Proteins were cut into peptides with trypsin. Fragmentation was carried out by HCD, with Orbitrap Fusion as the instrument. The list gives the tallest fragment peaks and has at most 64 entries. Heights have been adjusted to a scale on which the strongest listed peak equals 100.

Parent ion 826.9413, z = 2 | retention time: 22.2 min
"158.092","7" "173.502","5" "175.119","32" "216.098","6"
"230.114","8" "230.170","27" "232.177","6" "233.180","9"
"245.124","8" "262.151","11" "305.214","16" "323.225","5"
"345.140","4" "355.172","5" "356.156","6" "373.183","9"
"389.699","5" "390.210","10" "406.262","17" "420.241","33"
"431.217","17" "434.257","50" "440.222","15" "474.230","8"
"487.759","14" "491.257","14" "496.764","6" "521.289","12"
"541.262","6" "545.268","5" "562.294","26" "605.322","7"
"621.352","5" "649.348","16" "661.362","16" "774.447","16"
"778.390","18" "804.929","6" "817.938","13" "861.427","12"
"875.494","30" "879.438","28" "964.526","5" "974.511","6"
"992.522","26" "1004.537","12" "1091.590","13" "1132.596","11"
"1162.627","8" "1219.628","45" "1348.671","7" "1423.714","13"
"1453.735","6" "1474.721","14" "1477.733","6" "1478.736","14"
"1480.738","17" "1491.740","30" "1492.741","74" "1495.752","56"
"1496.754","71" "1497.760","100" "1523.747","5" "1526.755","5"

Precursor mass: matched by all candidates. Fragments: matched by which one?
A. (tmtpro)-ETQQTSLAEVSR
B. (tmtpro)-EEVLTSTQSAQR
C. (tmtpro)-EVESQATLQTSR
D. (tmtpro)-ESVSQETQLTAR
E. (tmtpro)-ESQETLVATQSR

Choice E ((tmtpro)-ESQETLVATQSR).

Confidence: 0.99
Interpreted peaks: 158.092 = y1-NH3; 175.119 = y1; 216.098 = internal SQ; 230.114 = internal TQ; 245.124 = y2-NH3; 262.151 = y2; 305.214 = intact tag; 345.140 = internal SQE; 373.183 = y3-NH3; 390.210 = y3; 406.262 = a1; 434.257 = b1; 474.230 = y4-NH3; 491.257 = y4; 521.289 = b2; 545.268 = y5-NH3; 562.294 = y5; 621.352 = a3; 649.348 = b3; 661.362 = y6; 774.447 = y7; 778.390 = b4; 817.938 = precursor-H2O^2; 861.427 = b5-H2O; 875.494 = y8; 879.438 = b5; 964.526 = a6; 974.511 = b6-H2O; 992.522 = b6; 1004.537 = y9; 1091.590 = b7; 1132.596 = y10; 1162.627 = b8; 1219.628 = y11